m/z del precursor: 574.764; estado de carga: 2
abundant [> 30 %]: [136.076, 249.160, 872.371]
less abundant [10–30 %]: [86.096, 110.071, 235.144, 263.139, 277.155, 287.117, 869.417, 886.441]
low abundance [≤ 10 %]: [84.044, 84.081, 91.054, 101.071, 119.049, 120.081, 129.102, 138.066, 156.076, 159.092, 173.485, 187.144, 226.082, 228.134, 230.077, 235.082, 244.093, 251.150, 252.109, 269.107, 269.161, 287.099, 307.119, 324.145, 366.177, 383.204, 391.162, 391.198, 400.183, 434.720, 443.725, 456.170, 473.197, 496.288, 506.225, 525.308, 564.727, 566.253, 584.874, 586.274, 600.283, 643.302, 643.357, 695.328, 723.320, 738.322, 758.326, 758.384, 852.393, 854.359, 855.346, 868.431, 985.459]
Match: YLNDGLWHM
Confidence in the match: 99%
Mods: none
Calculated mass: 1147.5121 Da
Explained intensity: 63%
Cleavages seen: 6 of 8
Fragment ions: immonium L/I 86.096 | immonium H 110.071 | immonium Y 136.076 | immonium W 159.092 | internal LN 228.134 | internal ND 230.077 | a2 249.160 | y2-H2O 269.107 | b2 277.155 | internal NDG 287.099 | y2 287.117 | internal WH 324.145 | b3 391.198 | internal LNDG 400.183 | y3 473.197 | b4 506.225 | prec-NH3 2+ 566.253 | y5 643.302 | y6 758.326 | y7-H2O 854.359 | y7-NH3 855.346 | y7 872.371 | y8 985.459
Probable co-eluting peptide: YVQDFLNHL, charge 2, m/z 574.79; its peaks: b2 263.139 | y2 269.161 | y3 383.204 | y4 496.288 | y5 643.357 | y6 758.384 | y7 886.441

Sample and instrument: Origin (species): Homo sapiens. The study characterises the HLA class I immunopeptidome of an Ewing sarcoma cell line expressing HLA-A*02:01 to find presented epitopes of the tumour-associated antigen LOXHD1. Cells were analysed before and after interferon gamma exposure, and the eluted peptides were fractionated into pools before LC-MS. Conditions of this sample: run type: fraction series; strain: SK-N-MC expressing HLA-A*02:01; material: cells; health: Ewing sarcoma; treatment: interferon gamma; dose: 100 IU/mL; time: 24 h; extract: HLA class I peptides (bb7.2 immunoprecipitation); fraction: 8. Enzyme: none (no digestion step). Tandem mass spectra were obtained on Orbitrap Fusion by means of HCD fragmentation.